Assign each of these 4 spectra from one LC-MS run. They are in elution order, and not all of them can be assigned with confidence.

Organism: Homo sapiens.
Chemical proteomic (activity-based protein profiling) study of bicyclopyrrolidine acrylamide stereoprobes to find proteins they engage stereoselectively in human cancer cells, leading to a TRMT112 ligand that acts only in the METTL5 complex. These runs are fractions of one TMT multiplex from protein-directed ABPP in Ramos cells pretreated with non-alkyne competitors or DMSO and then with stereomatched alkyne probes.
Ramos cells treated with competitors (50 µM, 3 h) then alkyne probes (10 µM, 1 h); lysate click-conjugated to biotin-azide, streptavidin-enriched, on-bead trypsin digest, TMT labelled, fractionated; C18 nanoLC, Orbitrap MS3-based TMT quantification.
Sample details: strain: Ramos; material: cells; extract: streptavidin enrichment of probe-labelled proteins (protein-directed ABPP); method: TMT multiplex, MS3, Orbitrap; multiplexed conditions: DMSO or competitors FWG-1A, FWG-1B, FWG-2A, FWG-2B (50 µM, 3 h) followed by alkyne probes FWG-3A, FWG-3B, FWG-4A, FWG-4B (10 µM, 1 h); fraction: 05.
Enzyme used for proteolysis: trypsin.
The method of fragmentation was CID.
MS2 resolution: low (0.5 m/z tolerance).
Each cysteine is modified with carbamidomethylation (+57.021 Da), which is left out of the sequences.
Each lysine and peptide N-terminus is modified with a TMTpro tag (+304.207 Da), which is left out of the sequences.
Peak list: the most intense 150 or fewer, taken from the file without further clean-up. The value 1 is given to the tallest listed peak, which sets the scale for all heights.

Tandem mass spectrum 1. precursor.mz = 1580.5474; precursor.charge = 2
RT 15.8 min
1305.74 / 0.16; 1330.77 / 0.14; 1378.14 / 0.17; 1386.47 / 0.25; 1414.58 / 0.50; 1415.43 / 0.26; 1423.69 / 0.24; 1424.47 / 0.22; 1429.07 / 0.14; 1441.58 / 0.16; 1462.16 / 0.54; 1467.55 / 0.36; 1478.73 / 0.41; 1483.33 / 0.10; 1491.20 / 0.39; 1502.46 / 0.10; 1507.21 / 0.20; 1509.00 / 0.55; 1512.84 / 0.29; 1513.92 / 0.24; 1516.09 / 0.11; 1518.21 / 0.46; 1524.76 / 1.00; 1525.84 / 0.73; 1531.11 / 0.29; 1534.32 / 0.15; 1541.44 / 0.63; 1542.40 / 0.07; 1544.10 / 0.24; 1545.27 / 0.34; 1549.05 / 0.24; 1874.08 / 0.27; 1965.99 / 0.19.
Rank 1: no peptide assigned
Observed mass: 3159.080 Da

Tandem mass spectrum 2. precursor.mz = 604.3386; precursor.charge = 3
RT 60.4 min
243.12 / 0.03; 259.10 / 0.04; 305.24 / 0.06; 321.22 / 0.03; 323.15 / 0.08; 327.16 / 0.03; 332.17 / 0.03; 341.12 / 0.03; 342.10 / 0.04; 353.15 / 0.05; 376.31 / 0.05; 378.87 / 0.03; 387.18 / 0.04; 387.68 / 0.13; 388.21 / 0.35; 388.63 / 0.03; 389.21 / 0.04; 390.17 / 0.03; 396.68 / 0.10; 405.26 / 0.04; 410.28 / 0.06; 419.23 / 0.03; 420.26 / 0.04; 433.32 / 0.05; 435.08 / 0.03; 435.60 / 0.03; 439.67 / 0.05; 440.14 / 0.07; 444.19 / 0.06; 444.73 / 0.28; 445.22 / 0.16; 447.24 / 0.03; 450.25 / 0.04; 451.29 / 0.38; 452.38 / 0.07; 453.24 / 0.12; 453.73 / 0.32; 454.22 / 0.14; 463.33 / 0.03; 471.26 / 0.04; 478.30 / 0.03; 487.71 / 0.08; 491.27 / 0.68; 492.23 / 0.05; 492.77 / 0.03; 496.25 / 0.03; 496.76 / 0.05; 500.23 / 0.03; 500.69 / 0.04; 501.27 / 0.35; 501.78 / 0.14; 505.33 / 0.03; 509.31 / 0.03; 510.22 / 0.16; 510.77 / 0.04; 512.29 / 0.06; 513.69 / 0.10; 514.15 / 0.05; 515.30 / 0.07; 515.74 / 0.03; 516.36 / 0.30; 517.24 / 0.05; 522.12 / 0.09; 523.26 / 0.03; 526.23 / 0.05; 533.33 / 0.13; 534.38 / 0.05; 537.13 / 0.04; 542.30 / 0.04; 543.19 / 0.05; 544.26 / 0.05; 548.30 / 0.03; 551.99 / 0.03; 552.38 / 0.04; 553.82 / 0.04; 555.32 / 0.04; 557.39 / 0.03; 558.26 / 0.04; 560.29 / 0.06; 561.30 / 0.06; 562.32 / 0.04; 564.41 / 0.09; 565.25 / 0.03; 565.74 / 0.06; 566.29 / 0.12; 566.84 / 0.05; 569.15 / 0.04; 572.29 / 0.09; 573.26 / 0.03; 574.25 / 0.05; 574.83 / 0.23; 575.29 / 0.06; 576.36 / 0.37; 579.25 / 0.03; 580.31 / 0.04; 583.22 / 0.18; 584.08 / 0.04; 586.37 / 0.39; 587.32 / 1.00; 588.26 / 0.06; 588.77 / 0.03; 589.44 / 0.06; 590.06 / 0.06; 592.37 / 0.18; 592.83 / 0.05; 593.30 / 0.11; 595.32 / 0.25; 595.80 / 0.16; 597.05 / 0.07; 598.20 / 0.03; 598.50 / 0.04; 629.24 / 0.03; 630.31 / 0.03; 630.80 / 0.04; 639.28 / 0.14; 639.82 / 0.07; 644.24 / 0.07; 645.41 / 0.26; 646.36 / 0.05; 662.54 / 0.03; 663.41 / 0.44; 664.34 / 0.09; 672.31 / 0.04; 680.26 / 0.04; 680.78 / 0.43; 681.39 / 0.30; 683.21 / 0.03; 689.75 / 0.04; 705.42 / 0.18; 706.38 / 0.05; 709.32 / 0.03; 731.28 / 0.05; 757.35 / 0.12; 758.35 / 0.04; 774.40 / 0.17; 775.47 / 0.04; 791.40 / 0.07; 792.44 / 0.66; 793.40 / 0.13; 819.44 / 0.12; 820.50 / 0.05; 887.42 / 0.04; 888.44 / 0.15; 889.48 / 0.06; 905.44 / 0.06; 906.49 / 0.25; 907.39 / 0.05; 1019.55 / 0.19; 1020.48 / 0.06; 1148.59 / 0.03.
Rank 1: no confident match
Observed mass: 1809.994 Da

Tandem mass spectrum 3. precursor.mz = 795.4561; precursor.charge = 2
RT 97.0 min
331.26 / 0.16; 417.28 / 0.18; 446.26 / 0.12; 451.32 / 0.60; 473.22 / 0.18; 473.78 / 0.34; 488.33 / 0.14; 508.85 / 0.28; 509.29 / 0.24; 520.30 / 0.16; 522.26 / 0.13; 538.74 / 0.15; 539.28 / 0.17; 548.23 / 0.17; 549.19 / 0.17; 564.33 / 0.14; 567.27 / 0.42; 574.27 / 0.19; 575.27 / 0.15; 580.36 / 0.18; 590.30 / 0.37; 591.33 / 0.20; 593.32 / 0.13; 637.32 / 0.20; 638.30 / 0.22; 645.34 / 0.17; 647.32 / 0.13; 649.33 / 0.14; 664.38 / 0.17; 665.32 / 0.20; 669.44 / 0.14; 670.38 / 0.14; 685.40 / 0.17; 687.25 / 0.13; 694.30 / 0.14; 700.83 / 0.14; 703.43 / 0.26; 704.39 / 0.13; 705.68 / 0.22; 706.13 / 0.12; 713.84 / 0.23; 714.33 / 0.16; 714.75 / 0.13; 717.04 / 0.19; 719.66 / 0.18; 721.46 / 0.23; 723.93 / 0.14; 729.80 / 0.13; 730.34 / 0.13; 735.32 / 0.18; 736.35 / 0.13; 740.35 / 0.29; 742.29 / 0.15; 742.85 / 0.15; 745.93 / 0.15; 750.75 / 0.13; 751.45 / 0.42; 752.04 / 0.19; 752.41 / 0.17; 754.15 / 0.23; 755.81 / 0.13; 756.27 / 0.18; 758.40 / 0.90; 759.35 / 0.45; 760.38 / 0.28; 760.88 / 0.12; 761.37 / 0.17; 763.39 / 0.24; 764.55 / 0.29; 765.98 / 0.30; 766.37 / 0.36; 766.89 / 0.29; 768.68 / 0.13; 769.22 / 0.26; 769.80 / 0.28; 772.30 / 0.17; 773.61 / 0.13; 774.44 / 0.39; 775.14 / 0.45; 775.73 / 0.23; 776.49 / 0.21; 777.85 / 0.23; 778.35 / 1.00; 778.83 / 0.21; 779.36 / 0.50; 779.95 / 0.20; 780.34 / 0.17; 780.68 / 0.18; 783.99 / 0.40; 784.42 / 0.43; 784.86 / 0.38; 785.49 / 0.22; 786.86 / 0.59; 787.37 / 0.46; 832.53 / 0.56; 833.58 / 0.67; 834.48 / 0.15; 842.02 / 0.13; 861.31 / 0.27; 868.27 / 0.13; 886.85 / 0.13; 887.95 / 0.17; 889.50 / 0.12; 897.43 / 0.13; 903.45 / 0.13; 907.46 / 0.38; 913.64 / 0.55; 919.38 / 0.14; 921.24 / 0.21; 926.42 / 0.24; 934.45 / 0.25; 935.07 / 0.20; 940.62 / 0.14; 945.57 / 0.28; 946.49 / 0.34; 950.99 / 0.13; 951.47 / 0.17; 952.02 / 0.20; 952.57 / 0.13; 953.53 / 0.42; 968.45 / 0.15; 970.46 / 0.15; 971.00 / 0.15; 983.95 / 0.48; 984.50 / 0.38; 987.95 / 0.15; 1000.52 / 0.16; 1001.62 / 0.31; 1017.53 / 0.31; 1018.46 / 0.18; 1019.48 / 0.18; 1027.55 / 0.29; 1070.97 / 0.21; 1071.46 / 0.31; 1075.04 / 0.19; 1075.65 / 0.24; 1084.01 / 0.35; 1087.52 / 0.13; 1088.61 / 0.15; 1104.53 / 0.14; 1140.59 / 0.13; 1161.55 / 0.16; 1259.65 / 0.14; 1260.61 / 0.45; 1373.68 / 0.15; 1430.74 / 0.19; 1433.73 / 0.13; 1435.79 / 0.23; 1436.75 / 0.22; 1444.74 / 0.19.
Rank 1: unassigned
Observed mass: 1588.898 Da

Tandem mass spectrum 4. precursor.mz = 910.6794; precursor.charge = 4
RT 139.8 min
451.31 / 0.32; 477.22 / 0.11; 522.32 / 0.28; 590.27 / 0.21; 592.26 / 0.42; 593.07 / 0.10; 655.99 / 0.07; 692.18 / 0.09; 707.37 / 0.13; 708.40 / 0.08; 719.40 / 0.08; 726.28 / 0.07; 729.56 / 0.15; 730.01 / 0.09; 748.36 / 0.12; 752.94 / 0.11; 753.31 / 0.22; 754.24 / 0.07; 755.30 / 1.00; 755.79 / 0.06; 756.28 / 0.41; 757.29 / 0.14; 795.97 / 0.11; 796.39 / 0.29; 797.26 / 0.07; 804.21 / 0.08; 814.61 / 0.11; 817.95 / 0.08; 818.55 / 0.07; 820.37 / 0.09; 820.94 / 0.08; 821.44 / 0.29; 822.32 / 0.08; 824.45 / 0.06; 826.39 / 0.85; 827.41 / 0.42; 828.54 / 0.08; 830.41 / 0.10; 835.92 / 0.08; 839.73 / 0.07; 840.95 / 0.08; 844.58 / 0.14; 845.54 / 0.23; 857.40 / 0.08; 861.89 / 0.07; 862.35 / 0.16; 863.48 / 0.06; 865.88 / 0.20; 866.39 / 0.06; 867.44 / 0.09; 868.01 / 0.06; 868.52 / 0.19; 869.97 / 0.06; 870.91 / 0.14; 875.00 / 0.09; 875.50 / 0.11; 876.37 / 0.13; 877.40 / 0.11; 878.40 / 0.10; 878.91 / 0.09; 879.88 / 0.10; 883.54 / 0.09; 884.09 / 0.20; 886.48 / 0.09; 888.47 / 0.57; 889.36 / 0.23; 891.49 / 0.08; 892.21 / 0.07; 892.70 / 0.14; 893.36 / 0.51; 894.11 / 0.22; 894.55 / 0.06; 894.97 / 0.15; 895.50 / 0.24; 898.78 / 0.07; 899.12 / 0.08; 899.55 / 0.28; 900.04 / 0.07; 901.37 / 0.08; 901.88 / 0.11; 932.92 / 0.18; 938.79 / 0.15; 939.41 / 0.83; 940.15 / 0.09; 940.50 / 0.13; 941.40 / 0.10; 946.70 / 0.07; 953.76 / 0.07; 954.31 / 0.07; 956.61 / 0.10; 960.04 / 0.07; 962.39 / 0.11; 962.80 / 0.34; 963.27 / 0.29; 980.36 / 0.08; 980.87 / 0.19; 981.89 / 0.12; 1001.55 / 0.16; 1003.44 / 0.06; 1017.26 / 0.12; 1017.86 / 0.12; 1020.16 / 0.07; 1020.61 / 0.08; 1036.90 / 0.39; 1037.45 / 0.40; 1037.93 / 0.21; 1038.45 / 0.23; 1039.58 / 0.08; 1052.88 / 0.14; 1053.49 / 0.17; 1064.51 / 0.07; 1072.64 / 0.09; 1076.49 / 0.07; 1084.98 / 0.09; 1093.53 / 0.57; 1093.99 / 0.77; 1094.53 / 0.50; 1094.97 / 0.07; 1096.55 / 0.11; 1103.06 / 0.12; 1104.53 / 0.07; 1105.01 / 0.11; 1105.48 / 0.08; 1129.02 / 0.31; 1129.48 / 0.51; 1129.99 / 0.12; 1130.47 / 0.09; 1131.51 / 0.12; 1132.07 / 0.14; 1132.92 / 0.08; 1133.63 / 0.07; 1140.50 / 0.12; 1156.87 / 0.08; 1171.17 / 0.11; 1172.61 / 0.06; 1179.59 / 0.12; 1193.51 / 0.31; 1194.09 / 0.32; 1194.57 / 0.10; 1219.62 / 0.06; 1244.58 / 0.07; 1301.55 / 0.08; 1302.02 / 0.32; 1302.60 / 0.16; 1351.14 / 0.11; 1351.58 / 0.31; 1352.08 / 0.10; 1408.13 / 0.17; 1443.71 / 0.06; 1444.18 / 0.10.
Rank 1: LFELGPDGGDHETDGDLLAETDVLAYDCAAR
Probability: 0.90
Other possibilities: none in contention
Mods: only the fixed ones
Precursor mass error: -3.4 ppm
Observed mass: 3638.688 Da
Order taken from the database: L1-D7, G9-D16, T21-D22, C28-R31
Ion assignments: [(477.22, "y4"), (592.26, "y5"), (593.07, "y5 isotope"), (755.30, "y6"), (826.39, "y7"), (827.41, "y7 isotope"), (840.95, "y15^2"), (939.41, "y8"), (980.36, "b16^2"), (1037.45, "b17^2"), (1076.49, "b7"), (1093.99, "b18^2"), (1129.48, "b19^2"), (1133.63, "b8"), (1172.61, "b9-H2O"), (1193.51, "b20^2"), (1302.02, "b22^2"), (1351.58, "b23^2")]